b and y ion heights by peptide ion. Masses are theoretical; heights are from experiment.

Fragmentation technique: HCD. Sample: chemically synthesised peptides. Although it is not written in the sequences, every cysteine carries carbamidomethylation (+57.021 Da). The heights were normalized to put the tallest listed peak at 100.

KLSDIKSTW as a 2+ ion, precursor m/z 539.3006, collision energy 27
836.415, 100 [y7] | 205.097, 83 [y1] | 949.499, 56 [y8] | 242.186, 53 [b2] | 306.145, 47 [y2] | 444.245, 44 [b4] | 437.256, 33 [b8++] | 557.329, 33 [b5] | 634.356, 33 [y5] | 685.424, 22 [b6] |
873.504, 19 [b8] | 393.177, 11 [y3] | 749.383, 11 [y6] | 329.218, 8 [b3] | 772.456, 8 [b7]

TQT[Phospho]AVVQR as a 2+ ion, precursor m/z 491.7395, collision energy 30
572.352, 100 [y5] | 230.114, 83 [b2] | 402.246, 80 [y3] | 501.314, 77 [y4] | 303.178, 27 [y2] | 175.119, 22 [y1] | 753.365, 18 [y6] | 411.128, 11 [b3] | 441.216, 4 [y7++]

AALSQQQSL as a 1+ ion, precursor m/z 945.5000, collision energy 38
256.166, 100 [b3] | 343.198, 64 [b4] | 219.134, 59 [y2] | 143.081, 52 [b2] | 132.102, 31 [y1] | 471.256, 21 [b5] | 599.315, 17 [b6] | 347.193, 9 [y3] | 475.251, 4 [y4]

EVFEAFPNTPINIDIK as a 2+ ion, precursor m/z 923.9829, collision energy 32
1124.631, 100 [y10] | 812.488, 43 [y7] | 229.118, 31 [b2] | 576.266, 22 [b5] | 376.187, 21 [b3] | 1271.699, 20 [y11] | 505.229, 17 [b4] | 602.351, 17 [y5] | 260.197, 14 [y2] | 375.224, 14 [y3] |
913.535, 9 [y8] | 147.113, 8 [y1] | 1342.737, 8 [y12] | 1027.578, 7 [y9] | 562.819, 6 [y10++] | 488.308, 5 [y4] | 636.353, 5 [y11++] | 1471.779, 2 [y13]